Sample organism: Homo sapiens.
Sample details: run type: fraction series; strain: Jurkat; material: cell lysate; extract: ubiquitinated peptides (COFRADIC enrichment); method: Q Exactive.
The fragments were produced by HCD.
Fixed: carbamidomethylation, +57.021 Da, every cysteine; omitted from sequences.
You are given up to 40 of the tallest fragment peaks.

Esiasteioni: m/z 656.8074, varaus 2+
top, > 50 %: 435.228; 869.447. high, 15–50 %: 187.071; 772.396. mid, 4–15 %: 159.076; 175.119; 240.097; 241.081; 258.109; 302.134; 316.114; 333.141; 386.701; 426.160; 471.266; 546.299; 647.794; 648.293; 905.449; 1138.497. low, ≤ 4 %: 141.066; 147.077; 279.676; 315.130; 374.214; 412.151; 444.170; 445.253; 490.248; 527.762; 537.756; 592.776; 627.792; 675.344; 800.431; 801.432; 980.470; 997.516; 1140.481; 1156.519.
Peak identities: {"175.119": "y1+ +R", "374.214": "y3+ +AQ", "445.253": "y4+ +A", "546.299": "y5+ +T", "675.344": "y6+ +E", "772.396": "y7+ +P", "386.701": "y7++", "869.447": "y8+ +P", "435.228": "y8++", "187.071": "b2+ +GE", "316.114": "b3+ +E", "444.170": "b4+ +Q", "1138.497": "b11+", "490.248": "y9-H2O++", "426.160": "b4-H2O+", "159.076": "a2+", "648.293": "prec-NH3++", "240.097": "int EQ-H2O", "258.109": "int EQ", "302.134": "int ETA"}
Rank 1: GEEQPPETAAQR (almost certain)
Mods: none | Molecular formula: C53H85N17O22 | Error: -4.0 ppm | Matched intensity: 83% | Bond coverage: 9 of 11 | Source protein: ERO1-like protein alpha (ERO1A, Q96HE7) | Residues: 23-34 | Precursor neutral mass: 1311.600 Da | Residues the ladder does not order: G1-E2, A10-Q11